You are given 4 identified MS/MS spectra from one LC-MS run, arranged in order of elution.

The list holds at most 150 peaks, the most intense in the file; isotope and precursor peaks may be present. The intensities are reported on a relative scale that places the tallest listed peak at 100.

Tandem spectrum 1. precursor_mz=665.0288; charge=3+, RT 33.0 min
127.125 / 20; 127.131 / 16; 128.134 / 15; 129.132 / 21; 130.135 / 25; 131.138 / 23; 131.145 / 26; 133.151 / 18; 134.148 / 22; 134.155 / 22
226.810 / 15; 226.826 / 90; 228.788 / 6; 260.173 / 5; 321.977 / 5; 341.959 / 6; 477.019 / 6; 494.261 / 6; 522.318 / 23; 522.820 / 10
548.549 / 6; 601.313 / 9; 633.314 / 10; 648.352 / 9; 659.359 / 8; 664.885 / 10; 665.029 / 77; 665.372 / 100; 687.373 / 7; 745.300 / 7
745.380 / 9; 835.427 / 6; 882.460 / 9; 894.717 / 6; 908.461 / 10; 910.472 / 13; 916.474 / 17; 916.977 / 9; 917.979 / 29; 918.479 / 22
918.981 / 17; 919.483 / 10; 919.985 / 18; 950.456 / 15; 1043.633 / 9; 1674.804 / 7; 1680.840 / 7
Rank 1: [TMTpro]-TEYHDHLEGK[TMTpro]R [0.90]
What each peak is:
127.125	tag reporter
127.131	tag reporter
128.134	tag reporter
129.132	tag reporter
130.135	tag reporter
131.138	tag reporter
131.145	tag reporter
133.151	tag reporter
134.148	tag reporter
134.155	tag reporter
522.318	y(6)^2
522.820	y(6)^2 M+1
659.359	precursor-NH3^3
665.029	precursor^3
835.427	b(4)
950.456	b(5)
1043.633	y(6)

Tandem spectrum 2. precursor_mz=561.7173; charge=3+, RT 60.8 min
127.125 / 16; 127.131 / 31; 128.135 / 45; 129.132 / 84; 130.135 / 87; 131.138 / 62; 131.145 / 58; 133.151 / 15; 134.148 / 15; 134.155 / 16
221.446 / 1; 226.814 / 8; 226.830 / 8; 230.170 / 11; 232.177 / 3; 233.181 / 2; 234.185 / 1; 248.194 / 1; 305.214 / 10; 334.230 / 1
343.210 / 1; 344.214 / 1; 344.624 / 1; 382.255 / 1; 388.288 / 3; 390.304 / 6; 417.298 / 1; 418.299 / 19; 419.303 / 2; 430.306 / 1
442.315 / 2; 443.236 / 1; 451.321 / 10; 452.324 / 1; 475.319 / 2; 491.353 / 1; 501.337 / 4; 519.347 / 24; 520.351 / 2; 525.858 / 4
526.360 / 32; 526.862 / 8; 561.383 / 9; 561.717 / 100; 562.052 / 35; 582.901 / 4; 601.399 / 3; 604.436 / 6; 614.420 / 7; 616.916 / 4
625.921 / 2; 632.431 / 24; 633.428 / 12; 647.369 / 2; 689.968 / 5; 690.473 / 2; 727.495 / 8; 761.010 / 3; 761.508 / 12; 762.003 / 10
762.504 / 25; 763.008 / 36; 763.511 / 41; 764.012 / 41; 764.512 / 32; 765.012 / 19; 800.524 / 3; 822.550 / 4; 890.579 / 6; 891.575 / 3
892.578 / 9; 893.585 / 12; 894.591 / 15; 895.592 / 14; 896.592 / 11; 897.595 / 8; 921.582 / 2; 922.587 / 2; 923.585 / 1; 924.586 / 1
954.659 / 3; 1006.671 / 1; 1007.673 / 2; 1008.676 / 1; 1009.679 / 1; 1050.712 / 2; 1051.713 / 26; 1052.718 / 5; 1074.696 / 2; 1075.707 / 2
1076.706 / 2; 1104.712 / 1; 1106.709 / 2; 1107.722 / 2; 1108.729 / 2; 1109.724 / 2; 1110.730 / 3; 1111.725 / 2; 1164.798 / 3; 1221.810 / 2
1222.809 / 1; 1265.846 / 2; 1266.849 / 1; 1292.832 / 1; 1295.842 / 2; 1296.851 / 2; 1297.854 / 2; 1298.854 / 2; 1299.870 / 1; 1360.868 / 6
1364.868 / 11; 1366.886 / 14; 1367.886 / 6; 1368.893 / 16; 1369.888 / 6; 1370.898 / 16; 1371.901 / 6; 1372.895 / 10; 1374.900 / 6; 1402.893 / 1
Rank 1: [TMTpro]-LTIPAK[TMTpro]K[TMTpro] [0.99]
What each peak is:
127.125	tag reporter
127.131	tag reporter
128.135	tag reporter
129.132	tag reporter
130.135	tag reporter
131.138	tag reporter
131.145	tag reporter
133.151	tag reporter
134.148	tag reporter
134.155	tag reporter
305.214	tag ion
390.304	a(1)
418.299	b(1)
419.303	b(1) M+1
442.315	y(2)^2
451.321	y(1)
452.324	y(1) M+1
491.353	a(2)
501.337	b(2)-H2O
519.347	b(2)
520.351	b(2) M+1
526.360	y(4)^2
526.862	y(4)^2 M+1
561.717	precursor^3
562.052	precursor^3 M+1
582.901	y(5)^2
601.399	internal PAK[TMTpro]
604.436	a(3)
614.420	b(3)-H2O
616.916	b(6)^2
632.431	b(3)
800.524	b(5)
954.659	y(3)
1051.713	y(4)
1052.718	y(4) M+1
1164.798	y(5)
1265.846	y(6)
1266.849	y(6) M+1

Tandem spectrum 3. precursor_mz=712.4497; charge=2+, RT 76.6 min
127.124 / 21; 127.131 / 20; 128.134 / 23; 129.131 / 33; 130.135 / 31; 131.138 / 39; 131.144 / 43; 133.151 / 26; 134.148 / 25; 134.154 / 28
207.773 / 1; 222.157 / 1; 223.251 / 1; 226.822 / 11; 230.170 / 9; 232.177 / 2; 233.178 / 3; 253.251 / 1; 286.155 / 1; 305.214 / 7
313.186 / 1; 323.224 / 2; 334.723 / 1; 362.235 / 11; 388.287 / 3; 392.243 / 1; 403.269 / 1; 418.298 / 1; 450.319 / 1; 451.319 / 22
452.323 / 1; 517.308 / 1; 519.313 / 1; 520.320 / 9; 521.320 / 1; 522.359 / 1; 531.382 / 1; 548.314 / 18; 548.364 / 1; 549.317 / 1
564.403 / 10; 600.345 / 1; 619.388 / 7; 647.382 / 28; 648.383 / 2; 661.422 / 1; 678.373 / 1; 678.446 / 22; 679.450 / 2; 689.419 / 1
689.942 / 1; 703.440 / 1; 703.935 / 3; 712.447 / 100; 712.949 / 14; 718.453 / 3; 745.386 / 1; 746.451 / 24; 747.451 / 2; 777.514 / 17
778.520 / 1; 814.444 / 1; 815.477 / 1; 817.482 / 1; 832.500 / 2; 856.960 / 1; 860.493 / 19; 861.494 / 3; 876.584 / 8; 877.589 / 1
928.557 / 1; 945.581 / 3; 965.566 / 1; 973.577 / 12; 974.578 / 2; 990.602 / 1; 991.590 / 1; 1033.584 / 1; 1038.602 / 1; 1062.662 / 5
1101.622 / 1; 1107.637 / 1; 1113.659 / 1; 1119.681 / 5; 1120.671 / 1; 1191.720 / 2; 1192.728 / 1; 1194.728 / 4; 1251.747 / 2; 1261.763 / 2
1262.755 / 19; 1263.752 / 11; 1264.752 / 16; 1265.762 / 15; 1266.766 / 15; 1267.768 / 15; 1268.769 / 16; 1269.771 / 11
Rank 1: [TMTpro]-GWVVNLK[TMTpro] [0.99]
What each peak is:
127.124	tag reporter
127.131	tag reporter
128.134	tag reporter
129.131	tag reporter
130.135	tag reporter
131.138	tag reporter
131.144	tag reporter
133.151	tag reporter
134.148	tag reporter
134.154	tag reporter
286.155	internal WV
305.214	tag ion
313.186	internal VVN
362.235	b(1)
451.319	y(1)
452.323	y(1) M+1
520.320	a(2)
521.320	a(2) M+1
548.314	b(2)
549.317	b(2) M+1
564.403	y(2)
619.388	a(3)
647.382	b(3)
648.383	b(3) M+1
661.422	y(3)-NH3
678.446	y(3)
679.450	y(3) M+1
703.440	precursor-H2O^2
703.935	precursor-NH3^2
712.447	precursor^2
712.949	precursor^2 M+1
718.453	a(4)
746.451	b(4)
747.451	b(4) M+1
777.514	y(4)
778.520	y(4) M+1
832.500	a(5)
860.493	b(5)
861.494	b(5) M+1
876.584	y(5)
877.589	y(5) M+1
945.581	a(6)
973.577	b(6)
974.578	b(6) M+1
1062.662	y(6)

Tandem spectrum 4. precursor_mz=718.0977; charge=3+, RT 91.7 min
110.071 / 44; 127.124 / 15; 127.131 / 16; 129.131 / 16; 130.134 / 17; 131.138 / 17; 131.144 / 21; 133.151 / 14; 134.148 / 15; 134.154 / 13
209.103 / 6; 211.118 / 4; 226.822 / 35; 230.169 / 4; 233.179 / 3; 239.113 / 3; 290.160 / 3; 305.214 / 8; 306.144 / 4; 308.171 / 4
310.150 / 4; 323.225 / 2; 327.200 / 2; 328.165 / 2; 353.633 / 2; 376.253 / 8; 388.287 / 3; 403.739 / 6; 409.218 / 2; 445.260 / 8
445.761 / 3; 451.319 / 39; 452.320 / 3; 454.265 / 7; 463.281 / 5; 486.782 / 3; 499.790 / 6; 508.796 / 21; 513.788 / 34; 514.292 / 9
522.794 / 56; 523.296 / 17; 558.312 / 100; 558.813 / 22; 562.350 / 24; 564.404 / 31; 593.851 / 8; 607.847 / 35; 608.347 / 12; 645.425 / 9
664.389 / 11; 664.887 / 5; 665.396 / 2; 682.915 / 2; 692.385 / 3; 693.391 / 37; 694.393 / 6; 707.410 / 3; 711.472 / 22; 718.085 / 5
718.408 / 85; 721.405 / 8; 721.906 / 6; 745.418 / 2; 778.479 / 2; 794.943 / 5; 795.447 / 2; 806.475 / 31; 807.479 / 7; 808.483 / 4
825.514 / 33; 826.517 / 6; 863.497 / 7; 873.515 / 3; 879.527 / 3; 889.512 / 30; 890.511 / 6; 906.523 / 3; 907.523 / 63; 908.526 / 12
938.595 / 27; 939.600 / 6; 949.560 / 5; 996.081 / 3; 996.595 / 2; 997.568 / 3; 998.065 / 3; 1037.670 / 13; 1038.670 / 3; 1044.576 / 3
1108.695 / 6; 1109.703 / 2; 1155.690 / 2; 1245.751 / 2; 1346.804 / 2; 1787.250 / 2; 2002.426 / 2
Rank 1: [TMTpro]-ASVMLTHAVLNFLK[TMTpro] [0.99]
What each peak is:
110.071	imm. H
127.124	tag reporter
127.131	tag reporter
129.131	tag reporter
130.134	tag reporter
131.138	tag reporter
131.144	tag reporter
133.151	tag reporter
134.148	tag reporter
134.154	tag reporter
209.103	internal HA
211.118	internal TH-CO
239.113	internal TH
305.214	tag ion
308.171	internal HAV
310.150	internal THA
327.200	internal VLN
376.253	b(1)
409.218	internal THAV
451.319	y(1)
452.320	y(1) M+1
463.281	b(2)
513.788	b(7)-H2O^2
514.292	b(7)-H2O^2 M+1
522.794	b(7)^2
523.296	b(7)^2 M+1
558.312	b(8)^2
558.813	b(8)^2 M+1
562.350	b(3)
564.404	y(2)
607.847	b(9)^2
608.347	b(9)^2 M+1
664.389	b(10)^2
664.887	b(10)^2 M+1
665.396	a(4)
693.391	b(4)
694.393	b(4) M+1
711.472	y(3)
721.405	b(11)^2
721.906	b(11)^2 M+1
778.479	a(5)
794.943	b(12)^2
795.447	b(12)^2 M+1
806.475	b(5)
807.479	b(5) M+1
808.483	b(5) M+2
825.514	y(4)
826.517	y(4) M+1
879.527	a(6)
889.512	b(6)-H2O
890.511	b(6)-H2O M+1
907.523	b(6)
908.526	b(6) M+1
938.595	y(5)
939.600	y(5) M+1
1037.670	y(6)
1038.670	y(6) M+1
1044.576	b(7)
1108.695	y(7)
1109.703	y(7) M+1
1245.751	y(8)
1346.804	y(9)

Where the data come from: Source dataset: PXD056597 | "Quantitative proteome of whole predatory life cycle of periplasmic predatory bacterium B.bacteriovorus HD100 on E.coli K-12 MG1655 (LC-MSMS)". The sample was obtained from Bdellovibrio bacteriovorus HD100. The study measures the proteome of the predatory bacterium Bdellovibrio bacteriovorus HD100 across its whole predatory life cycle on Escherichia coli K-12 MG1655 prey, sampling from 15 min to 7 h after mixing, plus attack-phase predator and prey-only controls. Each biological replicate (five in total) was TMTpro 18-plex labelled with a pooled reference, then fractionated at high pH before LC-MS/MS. Sample details: strain: HD100 and K-12 MG1655; material: cell pellet; genotype: wild type; medium: Ca/HEPES buffer. For digestion, trypsin was used. The mass spectrometer used for acquisition was Orbitrap Fusion Lumos.